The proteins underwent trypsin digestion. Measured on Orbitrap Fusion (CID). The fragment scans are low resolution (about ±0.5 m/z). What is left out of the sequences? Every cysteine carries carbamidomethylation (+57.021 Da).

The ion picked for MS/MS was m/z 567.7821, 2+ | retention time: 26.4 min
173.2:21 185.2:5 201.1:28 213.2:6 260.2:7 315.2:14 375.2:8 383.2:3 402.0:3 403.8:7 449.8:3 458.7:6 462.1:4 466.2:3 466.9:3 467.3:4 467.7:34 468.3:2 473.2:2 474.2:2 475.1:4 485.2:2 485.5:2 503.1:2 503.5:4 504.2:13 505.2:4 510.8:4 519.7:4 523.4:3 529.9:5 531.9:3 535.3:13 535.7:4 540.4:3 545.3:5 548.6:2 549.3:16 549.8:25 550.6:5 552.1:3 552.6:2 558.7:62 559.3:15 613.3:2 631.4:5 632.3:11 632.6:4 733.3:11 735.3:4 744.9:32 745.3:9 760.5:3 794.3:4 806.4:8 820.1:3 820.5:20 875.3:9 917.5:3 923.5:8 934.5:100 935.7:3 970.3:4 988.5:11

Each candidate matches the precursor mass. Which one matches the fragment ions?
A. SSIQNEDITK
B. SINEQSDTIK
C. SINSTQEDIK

C, i.e. SINSTQEDIK. Matches (b and y ions) = 2 for A, 8 for B and 16 for C.

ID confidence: high
Peak annotations:
173.2 → a2
201.1 → b2
260.2 → y2
315.2 → b3
375.2 → y3
467.7 → y8^2
485.2 → b5-18
503.1 → b5
504.2 → y4
505.2 → y4 isotope
558.7 → precursor-18^2
613.3 → b6-18
631.4 → b6
632.3 → y5
733.3 → y6
760.5 → b7
820.5 → y7
875.3 → b8
917.5 → y8-17
934.5 → y8
935.7 → y8 isotope
988.5 → b9